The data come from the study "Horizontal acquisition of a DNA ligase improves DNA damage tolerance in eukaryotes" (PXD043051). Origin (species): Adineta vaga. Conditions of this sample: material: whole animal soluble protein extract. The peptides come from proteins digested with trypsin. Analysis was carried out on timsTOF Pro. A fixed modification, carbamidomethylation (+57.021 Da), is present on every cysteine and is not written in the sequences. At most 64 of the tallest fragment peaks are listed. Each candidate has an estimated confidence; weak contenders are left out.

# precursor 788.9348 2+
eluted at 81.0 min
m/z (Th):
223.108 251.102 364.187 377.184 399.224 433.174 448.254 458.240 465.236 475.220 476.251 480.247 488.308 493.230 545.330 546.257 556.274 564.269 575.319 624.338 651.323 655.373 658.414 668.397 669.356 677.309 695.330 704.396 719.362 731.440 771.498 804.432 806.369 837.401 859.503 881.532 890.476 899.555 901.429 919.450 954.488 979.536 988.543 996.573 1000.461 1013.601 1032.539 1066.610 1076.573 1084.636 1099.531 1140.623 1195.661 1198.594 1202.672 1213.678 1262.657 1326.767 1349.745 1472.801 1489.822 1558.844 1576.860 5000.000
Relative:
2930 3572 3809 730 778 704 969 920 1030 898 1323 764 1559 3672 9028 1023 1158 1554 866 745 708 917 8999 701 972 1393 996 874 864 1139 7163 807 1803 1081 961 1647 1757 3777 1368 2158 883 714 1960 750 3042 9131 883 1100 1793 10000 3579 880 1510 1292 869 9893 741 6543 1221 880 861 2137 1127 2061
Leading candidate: SYIEANQLLGDIIK
P(correct): 0.50
Runners-up: SYIEANQLLGDLIK (prob. 0.50)
Fragment ions for the leading candidate: 488.308 y4, 545.330 y5 +G, 658.414 y6 +L, 771.498 y7 +L, 899.555 y8 +Q, 1013.601 y9 +N, 1084.636 y10 +A, 1213.678 y11 +E, 1326.767 y12 +I, 1489.822 y13 +Y, 251.102 b2 +SY, 364.187 b3 +I, 493.230 b4 +E, 564.269 b5 +A, 806.369 b7 +NQ, 919.450 b8 +L, 1032.539 b9 +L, 996.573 y9-NH3, 1195.661 y11-H2O, 655.373 y12-NH3++, 1472.801 y13-NH3, 475.220 b4-H2O, 546.257 b5-H2O, 223.108 a2, 465.236 a4, 1576.860 parent, 399.224 LLGD internal
Likely interfering peptide: GTAFVVYEDIFDAK, 2+, precursor 787.89. Ions: 377.184 b4, 476.251 b5, 480.247 y4, 575.319 b6, 837.401 y7, 1000.461 y8, 1099.531 y9, 1198.594 y10